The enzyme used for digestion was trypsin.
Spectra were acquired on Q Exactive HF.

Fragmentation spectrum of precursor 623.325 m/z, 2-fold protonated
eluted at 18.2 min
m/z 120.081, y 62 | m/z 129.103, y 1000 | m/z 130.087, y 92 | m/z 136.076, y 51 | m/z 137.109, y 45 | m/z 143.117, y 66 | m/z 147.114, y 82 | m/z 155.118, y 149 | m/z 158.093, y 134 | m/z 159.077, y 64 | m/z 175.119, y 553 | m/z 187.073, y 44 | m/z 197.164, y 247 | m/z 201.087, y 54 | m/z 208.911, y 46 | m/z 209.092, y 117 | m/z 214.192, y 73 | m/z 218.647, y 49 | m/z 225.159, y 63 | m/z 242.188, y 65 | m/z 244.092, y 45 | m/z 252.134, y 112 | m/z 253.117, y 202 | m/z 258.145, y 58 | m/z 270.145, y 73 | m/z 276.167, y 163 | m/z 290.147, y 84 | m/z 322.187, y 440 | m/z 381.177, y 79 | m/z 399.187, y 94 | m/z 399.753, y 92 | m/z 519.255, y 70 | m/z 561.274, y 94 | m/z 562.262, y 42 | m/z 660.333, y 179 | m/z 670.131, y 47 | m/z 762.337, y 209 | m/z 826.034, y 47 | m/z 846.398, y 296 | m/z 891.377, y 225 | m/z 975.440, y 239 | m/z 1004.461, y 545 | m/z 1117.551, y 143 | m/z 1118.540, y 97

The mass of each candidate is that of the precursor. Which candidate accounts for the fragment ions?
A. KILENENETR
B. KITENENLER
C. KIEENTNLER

Choose A, KILENENETR.

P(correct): 0.99
Marked peaks: 158.093 y1-NH3+; 175.119 y1+; 214.192 a2+; 225.159 b2-NH3+; 242.188 b2+; 276.167 y2+; 519.255 y4+; 762.337 y6+; 891.377 y7+; 1004.461 y8+; 1117.551 y9+